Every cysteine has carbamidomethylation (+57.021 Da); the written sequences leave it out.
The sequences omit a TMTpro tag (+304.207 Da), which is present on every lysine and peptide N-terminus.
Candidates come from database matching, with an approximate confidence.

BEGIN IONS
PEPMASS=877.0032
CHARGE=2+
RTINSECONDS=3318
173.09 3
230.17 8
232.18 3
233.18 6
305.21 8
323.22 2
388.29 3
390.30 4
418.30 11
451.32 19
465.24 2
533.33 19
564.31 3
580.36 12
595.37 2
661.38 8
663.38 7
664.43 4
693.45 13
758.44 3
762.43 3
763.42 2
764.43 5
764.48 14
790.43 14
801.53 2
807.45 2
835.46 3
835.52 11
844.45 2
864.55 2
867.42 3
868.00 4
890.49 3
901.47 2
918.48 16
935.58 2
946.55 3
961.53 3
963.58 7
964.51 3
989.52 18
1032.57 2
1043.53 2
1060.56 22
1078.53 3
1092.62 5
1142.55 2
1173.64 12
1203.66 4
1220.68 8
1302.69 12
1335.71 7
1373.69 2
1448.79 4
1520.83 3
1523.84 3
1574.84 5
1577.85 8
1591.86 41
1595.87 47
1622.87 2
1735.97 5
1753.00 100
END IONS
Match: LDQEQAALEK (confidence 0.99)
PTMs: only the fixed ones; Chemical formula: C64[13C]14H131N15[15N]4O25; Precursor error: +0.2 ppm; Bond coverage: 9 of 9; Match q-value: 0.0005; Protein: Coiled-coil domain-containing protein 93 (Ccdc93, Q5BJT7); Organism: Rattus norvegicus; Order not shown by the fragments: none
Marked peaks:
451.32	y1+
580.36	y2+
693.45	y3+
764.48	y4+
835.52	y5+
963.58	y6+
1092.62	y7+
1220.68	y8+
1335.71	y9+
418.30	b1+
533.33	b2+
661.38	b3+
790.43	b4+
918.48	b5+
989.52	b6+
1060.56	b7+
1173.64	b8+
1302.69	b9+
946.55	y6-NH3+
1203.66	y8-NH3+
1043.53	b7-NH3+
390.30	a1+
762.43	a4+
890.49	a5+
961.53	a6+
1032.57	a7+
868.00	parent-H2O++
1753.00	parent+
305.21	tag ion

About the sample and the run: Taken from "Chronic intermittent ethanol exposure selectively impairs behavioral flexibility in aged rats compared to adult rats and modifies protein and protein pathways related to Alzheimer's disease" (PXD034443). The biological material was derived from Rattus norvegicus. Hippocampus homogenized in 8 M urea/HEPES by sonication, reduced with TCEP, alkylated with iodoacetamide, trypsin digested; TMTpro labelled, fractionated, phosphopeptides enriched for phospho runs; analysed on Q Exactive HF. Experimental condition: material: hippocampus; time: aged (70 weeks old at start); tmt mix: ethanol gavage and water gavage rats; fraction: 19. Proteolysis was carried out with trypsin. Mass spectrometer used: Q Exactive HF.